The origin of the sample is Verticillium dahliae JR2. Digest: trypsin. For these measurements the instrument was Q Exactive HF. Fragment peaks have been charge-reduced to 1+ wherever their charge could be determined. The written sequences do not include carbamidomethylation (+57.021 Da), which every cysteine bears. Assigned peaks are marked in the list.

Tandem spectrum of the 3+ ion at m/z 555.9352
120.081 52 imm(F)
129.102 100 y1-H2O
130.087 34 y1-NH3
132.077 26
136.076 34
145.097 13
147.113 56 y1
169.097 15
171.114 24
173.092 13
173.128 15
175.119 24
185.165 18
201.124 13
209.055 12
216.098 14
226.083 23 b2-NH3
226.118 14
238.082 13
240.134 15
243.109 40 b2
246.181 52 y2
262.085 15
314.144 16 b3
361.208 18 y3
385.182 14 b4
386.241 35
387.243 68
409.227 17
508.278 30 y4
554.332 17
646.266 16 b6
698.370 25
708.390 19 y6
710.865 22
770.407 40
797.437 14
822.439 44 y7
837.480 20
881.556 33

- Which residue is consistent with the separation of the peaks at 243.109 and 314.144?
  Observed 71.035, residue mass 71.037, matched to alanine (A).

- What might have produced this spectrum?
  {"NQAAM(ox)NPTNTVFDVK": "near certain"}

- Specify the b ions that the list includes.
  b2, b3, b4 and b6.